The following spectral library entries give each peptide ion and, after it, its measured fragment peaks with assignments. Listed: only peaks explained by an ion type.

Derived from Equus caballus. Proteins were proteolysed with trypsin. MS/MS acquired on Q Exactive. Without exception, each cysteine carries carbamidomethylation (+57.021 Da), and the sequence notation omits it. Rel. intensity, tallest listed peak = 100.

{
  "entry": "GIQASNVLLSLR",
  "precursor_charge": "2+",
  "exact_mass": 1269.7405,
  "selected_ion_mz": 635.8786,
  "msms": [[101.07, 67, "immonium Q"], [143.12, 98, "a2"], [171.11, 39, "b2"], [172.11, 12, "internal QA-28"], [175.12, 21, "y1"], [185.16, 14, "internal VL-28"], [200.10, 16, "internal QA"], [202.08, 5, "internal SN"], [213.16, 11, "internal VL"], [271.18, 6, "a3"], [288.20, 9, "y2"], [299.17, 51, "b3"], [301.15, 5, "internal SNV"], [370.21, 10, "b4"], [375.23, 45, "y3"], [488.32, 43, "y4"], [541.82, 53, "y10-18^2"], [601.40, 65, "y5"], [700.47, 26, "y6"], [814.51, 33, "y7"], [901.54, 89, "y8"], [954.57, 5, "y9-18"], [955.56, 4, "y9-17"], [972.58, 100, "y9"], [1083.61, 16, "y10-17"], [1100.64, 31, "y10"]]
}
Certainty: 99%

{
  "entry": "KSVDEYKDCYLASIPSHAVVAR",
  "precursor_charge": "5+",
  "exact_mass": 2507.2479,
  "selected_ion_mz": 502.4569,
  "msms": [[110.07, 37, "immonium H"], [136.08, 100, "immonium Y"], [175.12, 13, "y1"], [209.10, 12, "internal HA"], [216.13, 6, "b2"], [225.10, 6, "internal SH"], [276.06, 12, "internal DC"], [326.70, 51, "y6^2"], [370.21, 29, "y7^2"], [409.73, 6, "y8-18^2"], [418.74, 94, "y8^2"], [444.29, 21, "y4"], [475.28, 5, "y9^2"], [515.33, 50, "y5"], [554.31, 5, "y11^2"], [559.27, 11, "b5"], [563.25, 18, "b9^2"], [567.22, 5, "internal YKDC"], [644.78, 20, "b10^2"], [652.39, 12, "y6"], [722.33, 11, "b6"], [739.42, 15, "y7"], [836.47, 61, "y8"]]
}
Certainty: 99%